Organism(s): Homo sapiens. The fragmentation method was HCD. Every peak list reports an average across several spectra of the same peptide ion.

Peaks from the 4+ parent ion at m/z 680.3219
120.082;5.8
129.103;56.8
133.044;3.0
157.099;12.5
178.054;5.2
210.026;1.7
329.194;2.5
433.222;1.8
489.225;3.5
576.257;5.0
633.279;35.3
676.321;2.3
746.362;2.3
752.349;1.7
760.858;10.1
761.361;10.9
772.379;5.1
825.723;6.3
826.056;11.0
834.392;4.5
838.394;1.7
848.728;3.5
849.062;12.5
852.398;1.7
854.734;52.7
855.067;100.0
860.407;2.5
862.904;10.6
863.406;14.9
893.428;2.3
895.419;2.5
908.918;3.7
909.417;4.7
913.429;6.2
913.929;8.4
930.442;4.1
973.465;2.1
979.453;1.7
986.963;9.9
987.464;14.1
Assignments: y3 +GPR at 329.194, y4 +C(cam) at 489.225, y5 +S at 576.257, y6 +G at 633.279, y7 +L at 746.362, y8 +N at 860.407, y14(2+) at 760.858, y15(2+) +F at 834.392, y16(2+) +G at 862.904, y17(2+) +T at 913.429, y21(3+) at 772.379, y22(3+) +C(cam) at 825.723, y23(3+) +S at 854.734, b2 +GV at 157.099, b8 at 893.428, b18(2+) at 986.963, b24(3+) at 848.728, y14-17(2+) at 752.349, a2 at 129.103, imm F at 120.082, imm C(cam) at 133.044, y14(2+) M+1 at 761.361, y22(3+) M+1 at 826.056, y23(3+) M+1 at 855.067, y16(2+) M+1 at 863.406, y17(2+) M+1 at 913.929, b18(2+) M+1 at 987.464
Rank 1: GVSC(cam)YRGLTGFGSRSLC(cam)NLGSC(cam)GPR [high]
Formula: C111H180N38O36S3 | Calculated mass: 2717.2585 Da | Bond coverage: 14 of 24 | Protein match: Keratin, type II cuticular Hb5 (KRT85, P78386) | Protein positions: 41-65 | Stretches of unproven order: G1-V2, Y5-L8, G12-C17, G23-P24